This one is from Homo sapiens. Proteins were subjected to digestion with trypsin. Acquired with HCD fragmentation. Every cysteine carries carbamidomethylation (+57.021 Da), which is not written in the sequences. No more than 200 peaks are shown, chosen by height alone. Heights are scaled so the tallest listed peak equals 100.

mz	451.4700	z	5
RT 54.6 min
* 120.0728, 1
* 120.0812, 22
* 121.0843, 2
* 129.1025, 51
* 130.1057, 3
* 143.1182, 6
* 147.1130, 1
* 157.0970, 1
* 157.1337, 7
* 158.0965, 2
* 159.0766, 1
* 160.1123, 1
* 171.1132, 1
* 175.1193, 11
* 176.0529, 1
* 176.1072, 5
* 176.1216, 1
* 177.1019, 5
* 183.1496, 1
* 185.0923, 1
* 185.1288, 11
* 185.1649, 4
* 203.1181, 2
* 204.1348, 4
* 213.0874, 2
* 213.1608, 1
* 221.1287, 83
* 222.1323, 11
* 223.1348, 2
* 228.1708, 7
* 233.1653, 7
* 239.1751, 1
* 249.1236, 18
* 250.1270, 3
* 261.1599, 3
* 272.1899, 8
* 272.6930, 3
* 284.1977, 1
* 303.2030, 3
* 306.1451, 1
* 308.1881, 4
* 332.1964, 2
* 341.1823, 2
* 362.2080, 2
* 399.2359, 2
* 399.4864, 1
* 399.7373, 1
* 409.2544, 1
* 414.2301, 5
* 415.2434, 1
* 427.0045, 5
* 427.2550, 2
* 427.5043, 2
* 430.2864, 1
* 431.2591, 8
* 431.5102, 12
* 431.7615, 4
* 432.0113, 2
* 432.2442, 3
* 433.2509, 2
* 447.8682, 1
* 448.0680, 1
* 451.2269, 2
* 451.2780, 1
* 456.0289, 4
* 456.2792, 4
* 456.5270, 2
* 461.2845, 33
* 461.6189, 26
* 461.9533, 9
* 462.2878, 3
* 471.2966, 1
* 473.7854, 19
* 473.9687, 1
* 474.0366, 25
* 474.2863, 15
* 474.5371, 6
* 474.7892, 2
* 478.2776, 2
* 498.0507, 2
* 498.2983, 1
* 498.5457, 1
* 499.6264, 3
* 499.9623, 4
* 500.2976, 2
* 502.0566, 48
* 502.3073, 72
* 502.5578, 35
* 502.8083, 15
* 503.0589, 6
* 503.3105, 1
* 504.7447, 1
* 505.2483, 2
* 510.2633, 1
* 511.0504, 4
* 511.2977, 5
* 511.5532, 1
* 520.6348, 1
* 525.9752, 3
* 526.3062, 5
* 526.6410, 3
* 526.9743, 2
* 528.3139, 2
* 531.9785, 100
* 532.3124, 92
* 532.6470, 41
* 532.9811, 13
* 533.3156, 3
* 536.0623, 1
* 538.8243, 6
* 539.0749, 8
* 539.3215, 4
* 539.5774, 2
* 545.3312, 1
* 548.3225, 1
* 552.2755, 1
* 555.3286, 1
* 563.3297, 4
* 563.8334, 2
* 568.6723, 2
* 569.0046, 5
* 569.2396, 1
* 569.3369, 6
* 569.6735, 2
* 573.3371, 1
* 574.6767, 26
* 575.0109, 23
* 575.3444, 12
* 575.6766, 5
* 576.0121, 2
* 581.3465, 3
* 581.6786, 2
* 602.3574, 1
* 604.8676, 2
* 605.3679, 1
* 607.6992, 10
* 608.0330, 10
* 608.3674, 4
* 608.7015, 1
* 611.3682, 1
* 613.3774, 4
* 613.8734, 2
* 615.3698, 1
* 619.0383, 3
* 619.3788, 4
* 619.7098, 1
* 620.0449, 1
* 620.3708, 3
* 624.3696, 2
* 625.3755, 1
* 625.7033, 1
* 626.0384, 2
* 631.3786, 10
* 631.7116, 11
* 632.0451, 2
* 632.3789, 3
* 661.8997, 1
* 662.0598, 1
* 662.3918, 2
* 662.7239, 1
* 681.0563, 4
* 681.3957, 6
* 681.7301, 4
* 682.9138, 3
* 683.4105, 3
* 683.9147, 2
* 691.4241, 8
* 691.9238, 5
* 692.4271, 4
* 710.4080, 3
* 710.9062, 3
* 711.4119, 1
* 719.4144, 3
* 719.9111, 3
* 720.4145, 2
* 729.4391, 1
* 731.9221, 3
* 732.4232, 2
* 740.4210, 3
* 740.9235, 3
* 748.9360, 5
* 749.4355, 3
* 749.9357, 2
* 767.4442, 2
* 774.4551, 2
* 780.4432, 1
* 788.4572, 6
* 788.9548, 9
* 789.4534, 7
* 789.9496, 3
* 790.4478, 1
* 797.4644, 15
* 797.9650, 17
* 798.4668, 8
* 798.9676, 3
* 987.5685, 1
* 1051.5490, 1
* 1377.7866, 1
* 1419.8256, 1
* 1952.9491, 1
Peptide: TFLAVKPDGVQRRLVGEIVR [high, 99%]
Formula: C101H173N31O27; Calculated monoisotopic mass: 2252.3117 Da; Mass error: +0.8 ppm; Intensity explained: 62%; Protein's organism: Homo sapiens; Neutral mass: 2252.314 Da; Order not fixed by the main ion series: G9-V10, Q11-R12, R13-V15, G16-V19
Marked peaks: 175.1193 y1, 573.3371 y5, 471.2966 y8^2, 613.3774 y10^2, 409.2544 y10^3, 691.4241 y12^2, 461.2845 y12^3, 748.9360 y13^2, 499.6264 y13^3, 797.4644 y14^2, 531.9785 y14^3, 574.6767 y15^3, 607.6992 y16^3, 631.3786 y17^3, 431.2591 y19^5, 249.1236 b2, 362.2080 b3, 555.3286 y5-H2O, 604.8676 y10-NH3^2, 682.9138 y12-NH3^2, 788.4572 y14-H2O^2, 788.9548 y14-NH3^2, 221.1287 a2, 447.8682 precursor-H2O^5, 448.0680 precursor-NH3^5, 129.1025 internal GV-CO, 143.1182 internal AV-CO, 157.0970 internal GV, 157.1337 internal LA-CO, 171.1132 internal AV, 185.0923 internal PD-CO, 185.1288 internal LA, 185.1649 internal LV-CO, 213.0874 internal PD, 213.1608 internal LV, 228.1708 internal VK, 233.1653 internal FL-CO, 261.1599 internal FL, 284.1977 internal LAV, 332.1964 internal FLA, 341.1823 internal KPD, 120.0812 immonium F, 121.0843 immonium F iso1, 130.1057 internal GV-CO iso1, 176.1216 y1 iso1, 222.1323 a2 iso1, 223.1348 a2 iso2, 250.1270 b2 iso1, 461.6189 y12^3 iso1, 461.9533 y12^3 iso2, 462.2878 y12^3 iso3, 499.9623 y13^3 iso1, 500.2976 y13^3 iso2, 532.3124 y14^3 iso1, 532.6470 y14^3 iso2, 532.9811 y14^3 iso3, 575.0109 y15^3 iso1, 575.3444 y15^3 iso2, 575.6766 y15^3 iso3, 605.3679 y10-NH3^2 iso1, 608.0330 y16^3 iso1, 608.3674 y16^3 iso2, 608.7015 y16^3 iso3, 613.8734 y10^2 iso1, 631.7116 y17^3 iso1, 632.0451 y17^3 iso2, 632.3789 y17^3 iso3, 683.4105 y12-NH3^2 iso1, 683.9147 y12-NH3^2 iso2, 691.9238 y12^2 iso1, 692.4271 y12^2 iso2, 749.4355 y13^2 iso1, 749.9357 y13^2 iso2, 789.4534 y14-NH3^2 iso1, 789.9496 y14-NH3^2 iso2, 790.4478 y14-NH3^2 iso3, 797.9650 y14^2 iso1, 798.4668 y14^2 iso2, 798.9676 y14^2 iso3